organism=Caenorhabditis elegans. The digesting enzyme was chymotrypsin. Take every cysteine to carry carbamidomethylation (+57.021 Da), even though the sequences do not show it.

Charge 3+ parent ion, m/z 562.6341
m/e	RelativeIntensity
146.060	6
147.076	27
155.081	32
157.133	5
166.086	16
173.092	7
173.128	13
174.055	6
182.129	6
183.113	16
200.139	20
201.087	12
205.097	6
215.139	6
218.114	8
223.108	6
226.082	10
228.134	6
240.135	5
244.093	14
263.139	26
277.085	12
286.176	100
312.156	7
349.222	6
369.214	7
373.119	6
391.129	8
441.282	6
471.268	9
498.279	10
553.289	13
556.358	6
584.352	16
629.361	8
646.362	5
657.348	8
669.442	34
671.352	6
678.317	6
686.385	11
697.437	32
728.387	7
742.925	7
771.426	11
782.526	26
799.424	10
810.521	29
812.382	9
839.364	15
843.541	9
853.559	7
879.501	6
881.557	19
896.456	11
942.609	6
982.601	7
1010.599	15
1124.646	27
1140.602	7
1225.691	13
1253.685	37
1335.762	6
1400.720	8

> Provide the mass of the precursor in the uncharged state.
Subtract 1.00728 from the m/z and multiply the result by 3: 1684.880 Da.

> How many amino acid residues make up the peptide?
Its length is 15 residues.

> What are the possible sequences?
GRKEIILAENEM[+15.9949]PGL (prob. 99%)

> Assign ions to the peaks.
y3 (286.176), b4 (471.268), b5 (584.352), b6 (697.437), b6++ (349.222), b7 (810.521), b8 (881.557), b8++ (441.282), b9 (1010.599), b10 (1124.646), b11 (1253.685), b12 (1400.720), y4-CH4SO (369.214), y8-CH4SO (812.382), a5 (556.358), a6 (669.442), a7 (782.526), a8 (853.559), a9 (982.601), a11 (1225.691), int(NEM[+15.9949]-H2O) (373.119), int(NEM[+15.9949]) (391.129)

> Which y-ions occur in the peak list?
y3.

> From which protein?
Adenosylhomocysteinase (ahcy-1, P27604), residues 19 to 33.

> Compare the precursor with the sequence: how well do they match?
The m/z should be 562.6345 in theory, so the error is -0.8 ppm.

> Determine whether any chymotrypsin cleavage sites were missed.
The number of missed sites is 1: after L7.